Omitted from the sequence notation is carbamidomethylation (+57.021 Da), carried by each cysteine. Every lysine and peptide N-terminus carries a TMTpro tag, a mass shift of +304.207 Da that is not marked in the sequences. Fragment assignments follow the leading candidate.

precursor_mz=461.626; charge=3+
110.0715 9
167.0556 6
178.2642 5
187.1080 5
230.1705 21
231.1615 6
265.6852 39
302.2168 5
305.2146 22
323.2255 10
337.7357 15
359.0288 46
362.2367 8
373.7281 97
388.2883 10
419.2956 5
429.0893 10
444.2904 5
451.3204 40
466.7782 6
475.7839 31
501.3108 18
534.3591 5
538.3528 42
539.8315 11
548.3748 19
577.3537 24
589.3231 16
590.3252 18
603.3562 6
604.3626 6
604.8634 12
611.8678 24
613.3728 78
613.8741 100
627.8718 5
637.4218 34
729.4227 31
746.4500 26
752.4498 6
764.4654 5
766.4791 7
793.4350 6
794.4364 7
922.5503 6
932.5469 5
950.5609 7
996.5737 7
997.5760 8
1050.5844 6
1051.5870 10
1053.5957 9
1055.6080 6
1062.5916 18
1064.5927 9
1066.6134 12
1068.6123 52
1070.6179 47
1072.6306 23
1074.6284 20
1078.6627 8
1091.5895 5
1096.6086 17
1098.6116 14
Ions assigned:
* 451.3204 = y1 +K
* 538.3528 = y2 +S
* 637.4218 = y3 +V
* 752.4498 = y4 +D
* 922.5503 = y6 +GL
* 231.1615 = b1(2+) +R
* 746.4500 = b4 +GLD
* 373.7281 = b4(2+)
* 932.5469 = b6 +VS
* 466.7782 = b6(2+)
* 501.3108 = b2-17
* 729.4227 = b4-17
* 305.2146 = whole tag
Candidates, best first:
1) RGLDVSK, 50%
2) RGIDVSK, 50%
I/L variants: identical fragment masses.
Observed mass: 1381.856 Da

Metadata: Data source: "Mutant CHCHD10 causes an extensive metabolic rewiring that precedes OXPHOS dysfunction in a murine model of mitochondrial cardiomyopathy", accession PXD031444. Sample source (organism): Mus musculus. Recorded for this sample: material: heart. The digestion used trypsin. How were the spectra acquired? On Orbitrap Fusion Lumos, using HCD.